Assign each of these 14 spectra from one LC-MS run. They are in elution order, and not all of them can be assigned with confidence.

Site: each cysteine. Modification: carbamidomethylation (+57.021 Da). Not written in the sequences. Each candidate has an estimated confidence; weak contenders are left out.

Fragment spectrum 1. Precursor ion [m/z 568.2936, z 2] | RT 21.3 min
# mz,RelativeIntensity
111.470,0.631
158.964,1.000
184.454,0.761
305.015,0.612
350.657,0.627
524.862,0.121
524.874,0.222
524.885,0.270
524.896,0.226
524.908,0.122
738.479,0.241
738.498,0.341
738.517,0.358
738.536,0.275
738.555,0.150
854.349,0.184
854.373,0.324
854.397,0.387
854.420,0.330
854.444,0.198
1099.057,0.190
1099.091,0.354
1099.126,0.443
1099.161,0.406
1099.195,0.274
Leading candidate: unknown
Precursor neutral mass: 1134.573 Da

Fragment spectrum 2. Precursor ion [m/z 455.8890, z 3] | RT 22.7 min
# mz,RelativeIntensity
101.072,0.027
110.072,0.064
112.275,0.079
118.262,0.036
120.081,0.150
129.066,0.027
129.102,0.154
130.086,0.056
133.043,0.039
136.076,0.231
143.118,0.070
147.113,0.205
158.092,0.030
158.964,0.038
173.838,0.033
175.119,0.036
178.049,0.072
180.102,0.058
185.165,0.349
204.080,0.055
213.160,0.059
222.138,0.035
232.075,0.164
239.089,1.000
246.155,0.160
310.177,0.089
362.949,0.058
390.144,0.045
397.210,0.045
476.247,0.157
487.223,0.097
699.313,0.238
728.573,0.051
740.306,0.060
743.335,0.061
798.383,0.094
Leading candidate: NRTDQQFTEAR
Estimated probability: 90%
Precursor neutral mass: 1364.645 Da
Matched peaks:
m/z 101.072: Imm-Q
m/z 120.081: Imm-F
m/z 158.092: y1-NH3
m/z 175.119: y1
m/z 246.155: y2
m/z 476.247: y4
m/z 487.223: b4
m/z 743.335: b6

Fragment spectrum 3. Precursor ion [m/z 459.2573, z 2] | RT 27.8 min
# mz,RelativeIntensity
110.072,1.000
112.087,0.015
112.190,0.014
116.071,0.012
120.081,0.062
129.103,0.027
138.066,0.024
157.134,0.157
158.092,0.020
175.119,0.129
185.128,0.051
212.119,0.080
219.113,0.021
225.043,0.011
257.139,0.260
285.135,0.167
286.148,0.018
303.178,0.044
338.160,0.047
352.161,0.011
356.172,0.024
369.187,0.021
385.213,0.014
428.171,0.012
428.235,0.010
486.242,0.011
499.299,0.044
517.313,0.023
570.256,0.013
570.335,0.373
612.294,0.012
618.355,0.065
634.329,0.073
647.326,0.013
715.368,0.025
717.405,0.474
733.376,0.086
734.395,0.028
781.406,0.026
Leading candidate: ALDTGTALR
Estimated probability: 85%
Precursor neutral mass: 916.500 Da
Matched peaks:
m/z 112.087: Imm-R-NH3
m/z 157.134: a2
m/z 158.092: y1-NH3
m/z 175.119: y1
m/z 185.128: b2
m/z 499.299: y5-H2O
m/z 517.313: y5
m/z 612.294: b7-H2O
m/z 618.355: y6
m/z 715.368: y7-H2O
m/z 733.376: y7

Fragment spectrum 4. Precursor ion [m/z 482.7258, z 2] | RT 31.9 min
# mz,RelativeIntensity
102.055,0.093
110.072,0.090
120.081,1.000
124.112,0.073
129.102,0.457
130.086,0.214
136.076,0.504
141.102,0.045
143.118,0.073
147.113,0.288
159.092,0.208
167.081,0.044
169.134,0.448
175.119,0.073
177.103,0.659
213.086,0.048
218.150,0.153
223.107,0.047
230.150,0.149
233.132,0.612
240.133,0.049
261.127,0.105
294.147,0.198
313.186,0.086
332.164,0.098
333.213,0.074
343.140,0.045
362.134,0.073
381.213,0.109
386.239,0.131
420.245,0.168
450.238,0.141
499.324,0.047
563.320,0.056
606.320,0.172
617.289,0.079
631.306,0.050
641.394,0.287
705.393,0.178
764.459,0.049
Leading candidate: GFESYYAK
Estimated probability: 75%
Precursor neutral mass: 963.437 Da
Matched peaks:
m/z 102.055: Imm-E
m/z 120.081: Imm-F
m/z 129.102: y1-H2O
m/z 130.086: y1-NH3
m/z 136.076: Imm-Y
m/z 147.113: y1
m/z 177.103: a2
m/z 218.150: y2
m/z 381.213: y3
m/z 631.306: y5
Further peaks fit a co-eluting peptide: M[Oxidation]IAALGVM[Oxidation]K, charge 2, m/z 483.26; its peaks: b2 261.127, y2 294.147, b3 332.164, y4 450.238, y5 563.320, y7 705.393

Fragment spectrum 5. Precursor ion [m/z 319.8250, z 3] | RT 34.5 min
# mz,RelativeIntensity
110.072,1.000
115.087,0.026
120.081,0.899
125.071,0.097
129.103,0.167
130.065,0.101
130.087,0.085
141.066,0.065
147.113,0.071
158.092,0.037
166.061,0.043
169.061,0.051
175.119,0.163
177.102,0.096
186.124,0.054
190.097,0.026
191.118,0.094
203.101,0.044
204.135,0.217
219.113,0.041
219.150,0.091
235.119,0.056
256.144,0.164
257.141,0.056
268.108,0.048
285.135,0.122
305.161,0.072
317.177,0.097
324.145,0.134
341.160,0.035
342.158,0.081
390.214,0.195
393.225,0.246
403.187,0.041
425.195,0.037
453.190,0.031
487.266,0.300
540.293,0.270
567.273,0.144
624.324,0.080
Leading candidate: EGFHPWGK
Estimated probability: 95%
Precursor neutral mass: 956.453 Da
Matched peaks:
m/z 110.072: Imm-H
m/z 120.081: Imm-F
m/z 129.103: y1-H2O
m/z 130.087: y1-NH3
m/z 147.113: y1
m/z 169.061: b2-H2O
m/z 186.124: y2-H2O
m/z 204.135: y2
m/z 235.119: internal-HP
m/z 257.141: internal-FH-CO
m/z 285.135: internal-FH
m/z 341.160: internal-PWG
m/z 342.158: internal-GFH
m/z 390.214: y3
m/z 453.190: b4-H2O
m/z 487.266: y4
m/z 624.324: y5

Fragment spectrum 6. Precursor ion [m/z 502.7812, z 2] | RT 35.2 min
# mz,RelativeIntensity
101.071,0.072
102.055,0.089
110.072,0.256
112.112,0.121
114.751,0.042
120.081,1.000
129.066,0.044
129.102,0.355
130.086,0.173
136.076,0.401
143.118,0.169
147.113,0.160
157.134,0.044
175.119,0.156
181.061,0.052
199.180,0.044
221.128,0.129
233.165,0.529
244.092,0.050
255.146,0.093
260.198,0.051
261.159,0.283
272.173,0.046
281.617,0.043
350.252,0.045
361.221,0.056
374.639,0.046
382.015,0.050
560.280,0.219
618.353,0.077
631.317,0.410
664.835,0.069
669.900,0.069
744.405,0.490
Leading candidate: LFLASNSPR
Estimated probability: 90%
Precursor neutral mass: 1003.548 Da
Matched peaks:
m/z 120.081: Imm-F
m/z 175.119: y1
m/z 233.165: a2
m/z 255.146: y2-NH3
m/z 261.159: b2
m/z 272.173: y2
m/z 560.280: y5
m/z 631.317: y6
m/z 744.405: y7

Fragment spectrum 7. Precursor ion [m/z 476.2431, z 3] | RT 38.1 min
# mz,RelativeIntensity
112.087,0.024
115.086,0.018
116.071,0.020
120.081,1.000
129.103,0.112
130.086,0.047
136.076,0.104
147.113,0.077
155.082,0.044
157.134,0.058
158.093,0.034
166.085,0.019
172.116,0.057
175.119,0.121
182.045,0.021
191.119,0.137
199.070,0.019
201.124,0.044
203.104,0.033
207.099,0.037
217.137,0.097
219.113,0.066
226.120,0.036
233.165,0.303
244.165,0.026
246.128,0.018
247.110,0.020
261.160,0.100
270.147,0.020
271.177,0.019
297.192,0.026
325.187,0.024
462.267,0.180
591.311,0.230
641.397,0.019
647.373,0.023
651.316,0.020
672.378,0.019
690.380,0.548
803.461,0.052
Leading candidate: ISYTELEEAFPK
Estimated probability: 70%
Precursor neutral mass: 1425.707 Da
Matched peaks:
m/z 120.081: Imm-F
m/z 129.103: y1-H2O
m/z 130.086: y1-NH3
m/z 136.076: Imm-Y
m/z 147.113: y1
m/z 191.119: internal-AF-CO
m/z 201.124: b2
m/z 219.113: internal-AF
m/z 244.165: y2
m/z 462.267: y4
m/z 591.311: y5

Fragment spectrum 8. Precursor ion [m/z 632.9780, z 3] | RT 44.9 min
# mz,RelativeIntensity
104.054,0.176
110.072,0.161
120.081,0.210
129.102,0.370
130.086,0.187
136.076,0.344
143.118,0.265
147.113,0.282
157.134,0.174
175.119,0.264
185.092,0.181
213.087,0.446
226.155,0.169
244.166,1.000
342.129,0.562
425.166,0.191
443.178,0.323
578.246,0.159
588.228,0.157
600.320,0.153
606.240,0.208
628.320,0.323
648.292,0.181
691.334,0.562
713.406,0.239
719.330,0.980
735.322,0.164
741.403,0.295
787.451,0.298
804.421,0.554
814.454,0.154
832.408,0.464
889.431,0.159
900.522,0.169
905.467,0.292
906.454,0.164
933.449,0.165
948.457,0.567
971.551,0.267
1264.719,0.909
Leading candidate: not identified
Precursor neutral mass: 1895.912 Da

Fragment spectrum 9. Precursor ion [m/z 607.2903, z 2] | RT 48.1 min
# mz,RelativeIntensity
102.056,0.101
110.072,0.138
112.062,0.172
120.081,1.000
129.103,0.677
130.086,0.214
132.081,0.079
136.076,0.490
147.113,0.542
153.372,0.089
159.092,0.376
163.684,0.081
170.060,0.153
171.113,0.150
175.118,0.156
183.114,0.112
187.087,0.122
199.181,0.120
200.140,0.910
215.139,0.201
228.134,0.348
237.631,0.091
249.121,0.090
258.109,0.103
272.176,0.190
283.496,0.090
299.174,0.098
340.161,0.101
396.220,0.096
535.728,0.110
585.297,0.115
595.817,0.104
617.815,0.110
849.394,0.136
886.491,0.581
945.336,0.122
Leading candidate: unassigned
Precursor neutral mass: 1212.566 Da

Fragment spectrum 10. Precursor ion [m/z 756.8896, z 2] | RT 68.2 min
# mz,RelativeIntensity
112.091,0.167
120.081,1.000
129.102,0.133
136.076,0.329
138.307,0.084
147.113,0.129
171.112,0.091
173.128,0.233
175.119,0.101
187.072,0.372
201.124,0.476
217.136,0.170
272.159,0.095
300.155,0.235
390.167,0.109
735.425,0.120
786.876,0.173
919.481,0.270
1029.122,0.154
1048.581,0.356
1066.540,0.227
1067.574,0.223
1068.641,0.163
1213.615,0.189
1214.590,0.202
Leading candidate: DALFFTTVLNESR
Estimated probability: 90%
Precursor neutral mass: 1511.765 Da
Matched peaks:
m/z 120.081: Imm-F
m/z 173.128: internal-TV-CO
m/z 175.119: y1
m/z 187.072: b2
m/z 201.124: internal-TV
m/z 272.159: a3
m/z 300.155: b3
m/z 919.481: y8
m/z 1066.540: y9
m/z 1213.615: y10

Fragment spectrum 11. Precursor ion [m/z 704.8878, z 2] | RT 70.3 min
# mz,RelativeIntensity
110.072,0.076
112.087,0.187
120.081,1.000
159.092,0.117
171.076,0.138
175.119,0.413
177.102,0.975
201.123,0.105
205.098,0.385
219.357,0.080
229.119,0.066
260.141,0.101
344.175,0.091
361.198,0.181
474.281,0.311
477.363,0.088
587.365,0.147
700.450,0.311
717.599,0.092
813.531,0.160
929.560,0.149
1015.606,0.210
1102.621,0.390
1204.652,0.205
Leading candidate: no confident match
Precursor neutral mass: 1407.761 Da
Several fragments fit a peptide of similar m/z: GFTSSDLLLLWR, charge 2, m/z 704.39; its peaks: y1 175.119, b2 205.098, y2 361.198, y3 474.281, y4 587.365, y5 700.450, y6 813.531, y9 1102.621

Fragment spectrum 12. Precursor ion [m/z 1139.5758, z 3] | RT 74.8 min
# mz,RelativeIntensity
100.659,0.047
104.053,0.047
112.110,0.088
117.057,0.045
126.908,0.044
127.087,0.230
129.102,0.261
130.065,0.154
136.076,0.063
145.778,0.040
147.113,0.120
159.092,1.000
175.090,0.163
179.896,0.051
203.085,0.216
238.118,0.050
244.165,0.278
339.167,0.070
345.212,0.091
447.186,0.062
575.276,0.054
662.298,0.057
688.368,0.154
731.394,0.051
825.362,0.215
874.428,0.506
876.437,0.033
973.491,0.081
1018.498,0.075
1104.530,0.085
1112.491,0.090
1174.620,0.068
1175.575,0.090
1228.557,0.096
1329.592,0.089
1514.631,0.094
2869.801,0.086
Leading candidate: IAFEDANIKDVDAWLTGPTALAMVGEDANVAAK
Estimated probability: 60%
Precursor neutral mass: 3415.706 Da
Matched peaks:
m/z 104.053: Imm-M
m/z 129.102: y1-H2O
m/z 147.113: y1
m/z 159.092: Imm-W
m/z 175.090: internal-AM-CO
m/z 203.085: internal-AM
m/z 688.368: y7
m/z 874.428: b8
m/z 973.491: y10
m/z 1104.530: y11
m/z 1175.575: y12

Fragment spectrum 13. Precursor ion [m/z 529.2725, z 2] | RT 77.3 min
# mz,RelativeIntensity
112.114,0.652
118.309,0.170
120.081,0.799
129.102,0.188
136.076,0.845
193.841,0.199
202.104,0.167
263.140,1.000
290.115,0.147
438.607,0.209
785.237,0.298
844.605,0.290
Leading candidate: unassigned
Precursor neutral mass: 1056.530 Da

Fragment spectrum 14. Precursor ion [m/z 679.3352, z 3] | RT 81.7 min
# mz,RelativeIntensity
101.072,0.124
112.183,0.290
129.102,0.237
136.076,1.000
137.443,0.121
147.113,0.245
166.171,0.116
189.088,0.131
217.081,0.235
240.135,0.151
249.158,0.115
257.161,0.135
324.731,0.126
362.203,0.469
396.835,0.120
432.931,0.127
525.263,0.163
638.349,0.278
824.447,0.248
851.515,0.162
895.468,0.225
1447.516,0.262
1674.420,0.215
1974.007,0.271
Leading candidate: TDYDDAYALLASVLYSQK
Estimated probability: 90%
Precursor neutral mass: 2034.984 Da
Matched peaks:
m/z 101.072: Imm-Q
m/z 129.102: y1-H2O
m/z 136.076: Imm-Y
m/z 147.113: y1
m/z 189.088: a2
m/z 217.081: b2
m/z 257.161: y2-H2O
m/z 362.203: y3
m/z 525.263: y4
m/z 638.349: y5
m/z 824.447: y7

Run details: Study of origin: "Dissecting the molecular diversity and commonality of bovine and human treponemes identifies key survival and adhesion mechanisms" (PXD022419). The proteins had been digested by trypsin. Mass spectrometer: Q Exactive.